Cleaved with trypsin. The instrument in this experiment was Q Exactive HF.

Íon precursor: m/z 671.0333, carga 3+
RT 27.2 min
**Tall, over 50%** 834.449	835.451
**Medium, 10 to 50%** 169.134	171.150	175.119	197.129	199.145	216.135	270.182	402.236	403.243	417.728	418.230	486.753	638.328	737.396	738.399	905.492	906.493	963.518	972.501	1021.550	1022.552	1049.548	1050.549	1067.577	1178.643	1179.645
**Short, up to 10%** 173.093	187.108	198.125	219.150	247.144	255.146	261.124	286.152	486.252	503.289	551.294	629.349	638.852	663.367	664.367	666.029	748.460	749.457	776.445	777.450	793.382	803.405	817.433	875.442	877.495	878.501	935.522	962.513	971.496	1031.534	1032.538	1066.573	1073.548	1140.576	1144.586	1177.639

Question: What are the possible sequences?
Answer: VFRPYLEGSKPVSTFQR, probability 99%

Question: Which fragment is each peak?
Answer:
y1: 175.119
y4: 551.294
y5: 638.328
y6: 737.396
y7: 834.449
y7^2: 417.728
b2: 247.144
b3: 403.243
b5: 663.367
b6: 776.445
b7: 905.492
b8: 962.513
b9: 1049.548
b10: 1177.639
y2-NH3: 286.152
b9-H2O: 1031.534
a2: 219.150
a7: 877.495
a9: 1021.550

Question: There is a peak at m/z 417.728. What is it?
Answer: mz=417.728; ion=y7^2; description=the last 7 residues (PVSTFQR), charge 2+

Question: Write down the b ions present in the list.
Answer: b2, b3, b5, b6, b7, b8, b9 and b10.

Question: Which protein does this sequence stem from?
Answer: Vitellogenin A (VgA, A0A1L5LBJ0, Locusta migratoria), residues 144 to 160.

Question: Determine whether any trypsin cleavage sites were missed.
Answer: Missed cleavages: none.